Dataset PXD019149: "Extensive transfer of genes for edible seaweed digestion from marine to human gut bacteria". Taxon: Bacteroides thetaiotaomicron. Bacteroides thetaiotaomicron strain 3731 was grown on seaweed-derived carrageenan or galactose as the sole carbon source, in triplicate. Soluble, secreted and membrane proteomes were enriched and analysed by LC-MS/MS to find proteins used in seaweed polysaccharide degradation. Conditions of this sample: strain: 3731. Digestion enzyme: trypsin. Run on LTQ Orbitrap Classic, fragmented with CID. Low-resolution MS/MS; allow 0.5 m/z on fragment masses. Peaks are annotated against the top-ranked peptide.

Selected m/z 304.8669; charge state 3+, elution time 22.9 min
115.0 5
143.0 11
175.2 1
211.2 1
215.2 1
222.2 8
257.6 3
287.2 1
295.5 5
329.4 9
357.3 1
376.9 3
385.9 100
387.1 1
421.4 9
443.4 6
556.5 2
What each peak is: {"443.4": "y(4)", "222.2": "y(4)++", "556.5": "y(5) +I", "385.9": "y(7)++ +IT", "257.6": "y(7)+++", "421.4": "y(8)++ +A", "143.0": "b(2) +AA", "357.3": "b(4) +IT", "376.9": "y(7)-H2O++", "115.0": "a(2)", "329.4": "y(6)++ or y(3)-NH3"}
Likeliest peptide: AAITIPAKK (almost certain)
Precursor mass error: -1.7 ppm; Matched intensity: 93%; Measured neutral mass: 911.579 Da; Order not fixed by the main ion series: I3-T4, P6-K9